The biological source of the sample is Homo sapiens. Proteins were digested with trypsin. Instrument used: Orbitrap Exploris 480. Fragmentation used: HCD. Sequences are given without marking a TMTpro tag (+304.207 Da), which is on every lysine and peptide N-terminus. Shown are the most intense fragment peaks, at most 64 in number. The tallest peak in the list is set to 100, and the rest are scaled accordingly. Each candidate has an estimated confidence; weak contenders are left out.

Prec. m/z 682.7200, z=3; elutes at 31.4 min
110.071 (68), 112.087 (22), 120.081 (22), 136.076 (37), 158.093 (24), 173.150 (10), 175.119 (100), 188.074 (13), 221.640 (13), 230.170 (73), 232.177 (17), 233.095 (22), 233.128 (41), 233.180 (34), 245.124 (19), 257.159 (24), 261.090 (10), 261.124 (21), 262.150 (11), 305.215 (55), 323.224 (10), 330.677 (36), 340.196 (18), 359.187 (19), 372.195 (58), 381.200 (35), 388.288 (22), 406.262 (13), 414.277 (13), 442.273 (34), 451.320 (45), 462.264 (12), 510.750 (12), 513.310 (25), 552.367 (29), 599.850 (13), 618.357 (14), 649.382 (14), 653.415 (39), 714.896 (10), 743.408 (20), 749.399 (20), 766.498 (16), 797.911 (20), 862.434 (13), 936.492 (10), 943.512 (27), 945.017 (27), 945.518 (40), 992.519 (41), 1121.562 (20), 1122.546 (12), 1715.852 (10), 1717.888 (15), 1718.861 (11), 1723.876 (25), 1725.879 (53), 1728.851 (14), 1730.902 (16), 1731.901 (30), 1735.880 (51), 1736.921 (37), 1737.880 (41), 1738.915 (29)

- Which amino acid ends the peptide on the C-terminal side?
  Residue: arginine (R).

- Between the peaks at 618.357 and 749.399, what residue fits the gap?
  The two peaks differ by 131.042; this matches methionine (M), residue mass 131.040.

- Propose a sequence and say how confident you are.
  TSKEGSVMGVTVSR, 0.99

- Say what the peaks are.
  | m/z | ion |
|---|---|
| 112.087 | imm R-NH3 |
| 158.093 | y1-NH3 |
| 175.119 | y1 |
| 245.124 | y2-NH3 |
| 262.150 | y2 |
| 305.215 | tag ion |
| 406.262 | b1 |
| 462.264 | y4 |
| 599.850 | b6++ |
| 618.357 | y6 |
| 649.382 | b7++ |
| 743.408 | b9++ |
| 749.399 | y7 |
| 992.519 | y10 |
| 1121.562 | y11 |

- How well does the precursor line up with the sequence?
  From the calculated m/z, 682.7218, an error of -2.7 ppm follows.

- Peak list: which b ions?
  b1, b6, b7 and b9.

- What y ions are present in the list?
  y1, y2, y4, y6, y7, y10 and y11.